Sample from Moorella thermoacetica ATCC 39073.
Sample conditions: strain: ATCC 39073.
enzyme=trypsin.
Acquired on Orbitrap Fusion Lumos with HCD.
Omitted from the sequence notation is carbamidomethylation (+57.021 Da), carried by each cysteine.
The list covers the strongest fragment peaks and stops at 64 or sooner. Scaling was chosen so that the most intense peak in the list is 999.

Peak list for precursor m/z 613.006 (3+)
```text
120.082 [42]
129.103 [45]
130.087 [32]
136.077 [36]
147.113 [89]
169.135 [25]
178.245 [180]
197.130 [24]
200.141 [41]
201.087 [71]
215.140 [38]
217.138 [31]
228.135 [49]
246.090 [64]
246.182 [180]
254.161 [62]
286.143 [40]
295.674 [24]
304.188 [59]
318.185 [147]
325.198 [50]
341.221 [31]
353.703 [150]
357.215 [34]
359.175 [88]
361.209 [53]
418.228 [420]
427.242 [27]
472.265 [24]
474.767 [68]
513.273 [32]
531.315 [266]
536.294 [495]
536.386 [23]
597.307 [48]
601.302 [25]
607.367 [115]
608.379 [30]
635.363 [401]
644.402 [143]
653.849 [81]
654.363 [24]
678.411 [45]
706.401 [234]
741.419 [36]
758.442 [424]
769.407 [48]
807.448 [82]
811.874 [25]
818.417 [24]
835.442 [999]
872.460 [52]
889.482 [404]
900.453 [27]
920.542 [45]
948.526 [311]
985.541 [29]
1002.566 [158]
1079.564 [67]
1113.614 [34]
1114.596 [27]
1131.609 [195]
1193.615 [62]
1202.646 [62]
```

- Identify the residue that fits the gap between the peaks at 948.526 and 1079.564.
  The gap equals 131.038 and corresponds to methionine (M), which has a residue mass of 131.040.

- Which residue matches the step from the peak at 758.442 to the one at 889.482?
  A gap of 131.040 fits methionine (M), residue mass 131.040.

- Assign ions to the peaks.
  [(129.103, "y1-H2O"), (130.087, "y1-NH3"), (147.113, "y1"), (200.141, "internal NL-CO"), (201.087, "internal AE"), (228.135, "internal NL"), (246.090, "internal MN"), (246.182, "y2"), (254.161, "b2"), (286.143, "internal IGD"), (318.185, "b6 2+"), (325.198, "b3"), (341.221, "internal NLI"), (353.703, "b7 2+"), (359.175, "internal IMN"), (361.209, "y3"), (418.228, "y4"), (474.767, "b9 2+"), (531.315, "y5"), (536.294, "b5"), (597.307, "b11 2+"), (607.367, "a6"), (635.363, "b6"), (644.402, "y6"), (653.849, "b12 2+"), (706.401, "b7"), (741.419, "y7-NH3"), (758.442, "y7"), (807.448, "a8"), (818.417, "b8-NH3"), (835.442, "b8"), (872.460, "y8-NH3"), (889.482, "y8"), (948.526, "b9"), (985.541, "y9-NH3"), (1002.566, "y9"), (1079.564, "b10"), (1131.609, "y10"), (1193.615, "b11"), (1202.646, "y11")]

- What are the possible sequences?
  1. RPAPNVAEIMNLIGDVK [99%]

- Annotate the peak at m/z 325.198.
  m/z 325.198 is labelled b3, which refers to the first 3 residues (RPA), charge 1+.

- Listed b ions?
  b2, b3, b5, b6, b7, b8, b9, b10, b11 and b12.